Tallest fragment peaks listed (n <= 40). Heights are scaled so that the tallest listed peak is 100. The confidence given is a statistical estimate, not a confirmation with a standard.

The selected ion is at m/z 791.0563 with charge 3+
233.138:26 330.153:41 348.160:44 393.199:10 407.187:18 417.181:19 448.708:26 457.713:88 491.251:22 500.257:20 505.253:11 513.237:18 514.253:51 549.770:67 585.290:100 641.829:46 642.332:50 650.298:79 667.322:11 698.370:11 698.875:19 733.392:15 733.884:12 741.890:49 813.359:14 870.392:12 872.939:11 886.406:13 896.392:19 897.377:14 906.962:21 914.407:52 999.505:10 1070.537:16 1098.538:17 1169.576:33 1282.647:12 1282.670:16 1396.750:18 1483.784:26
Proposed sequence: DSGPRHYTIAALLSPYSYSTTA, highly likely
Modifications: none; Calculated mass: 2370.1492 Da; Precursor mass error: -0.9 ppm; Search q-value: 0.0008; Peptide ends: one end was not made by the enzyme
Explained peaks: 407.19 is b7++; 448.71 is b8-H2O++; 457.71 is b8++; 505.25 is b9-H2O++; 513.24 is b5; 514.25 is b9++; 549.77 is b10++; 585.29 is b11++; 641.83 is b12++; 642.33 is b12++ M+1; 650.30 is b6; 698.37 is b13++; 698.88 is b13++ M+1; 741.89 is b14++; 813.36 is b7; 896.39 is b8-H2O; 897.38 is b8-NH3; 906.96 is b17-NH3++; 914.41 is b8; 999.51 is y18-NH3++; 1070.54 is a10; 1098.54 is b10; 1169.58 is b11; 1282.65 is b12

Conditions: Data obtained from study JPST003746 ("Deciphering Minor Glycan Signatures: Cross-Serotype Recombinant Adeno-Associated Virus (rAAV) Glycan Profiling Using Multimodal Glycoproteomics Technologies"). rAAV preparations enriched with Urtica dioica lectin at protein level, optionally Asp-N digested and glycopeptides re-enriched with UDA; LC-MS/MS on timsTOF fleX for glycopeptide identification. Experimental condition: organism: adeno-associated virus (recombinant vector); strain: AAV serotype 5; material: purified recombinant AAV vector preparation. The protease used was Asp-N. The measurements were made on timsTOF fleX MALDI-2.